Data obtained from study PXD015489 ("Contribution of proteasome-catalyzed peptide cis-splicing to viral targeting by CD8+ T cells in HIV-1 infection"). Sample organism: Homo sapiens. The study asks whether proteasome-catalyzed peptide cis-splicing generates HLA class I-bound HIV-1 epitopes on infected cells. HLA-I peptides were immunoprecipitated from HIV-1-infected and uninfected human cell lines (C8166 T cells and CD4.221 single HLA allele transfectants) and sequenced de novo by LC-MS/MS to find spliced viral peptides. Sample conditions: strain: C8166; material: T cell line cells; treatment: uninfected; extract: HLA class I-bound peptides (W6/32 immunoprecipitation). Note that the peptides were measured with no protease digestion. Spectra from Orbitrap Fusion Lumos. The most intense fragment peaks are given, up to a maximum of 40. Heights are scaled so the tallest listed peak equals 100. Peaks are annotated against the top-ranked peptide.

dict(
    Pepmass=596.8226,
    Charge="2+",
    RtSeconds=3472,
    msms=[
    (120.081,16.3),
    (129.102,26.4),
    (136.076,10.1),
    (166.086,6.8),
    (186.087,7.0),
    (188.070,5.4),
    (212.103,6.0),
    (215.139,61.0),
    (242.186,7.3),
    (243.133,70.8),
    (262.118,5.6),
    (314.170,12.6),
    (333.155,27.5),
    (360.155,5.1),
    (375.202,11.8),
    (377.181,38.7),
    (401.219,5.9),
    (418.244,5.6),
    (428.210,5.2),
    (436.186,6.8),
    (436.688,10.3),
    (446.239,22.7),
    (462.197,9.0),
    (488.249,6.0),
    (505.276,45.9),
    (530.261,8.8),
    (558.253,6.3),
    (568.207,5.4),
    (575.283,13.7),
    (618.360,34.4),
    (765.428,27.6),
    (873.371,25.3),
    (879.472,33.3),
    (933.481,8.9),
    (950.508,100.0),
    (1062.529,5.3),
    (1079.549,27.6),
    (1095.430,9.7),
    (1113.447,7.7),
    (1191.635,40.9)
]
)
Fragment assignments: 120.08 imm F; 166.09 y1; 186.09 int AN; 212.10 int PN; 215.14 a2; 242.19 int IK; 243.13 b2; 262.12 y2-18; 314.17 b3; 333.16 int ANF; 360.16 y3-17; 375.20 int NFI; 377.18 y3; 428.21 b4; 446.24 int ANFI; 462.20 int EANF; 488.25 y4-17; 505.28 y4; 558.25 b5-17; 575.28 b5; 618.36 y5; 765.43 y6; 879.47 y7; 933.48 y8-17; 950.51 y8; 1062.53 y9-17; 1079.55 y9
ID: IEANFIKPNF
Probability correct: 99%
Theoretical neutral mass: 1191.6288 Da
Share of listed intensity explained: 79%
Bond coverage: 8 of 9
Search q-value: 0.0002
Protein match: Serine/threonine/tyrosine-interacting protein (STYX, Q8WUJ0)
Residues: 67-76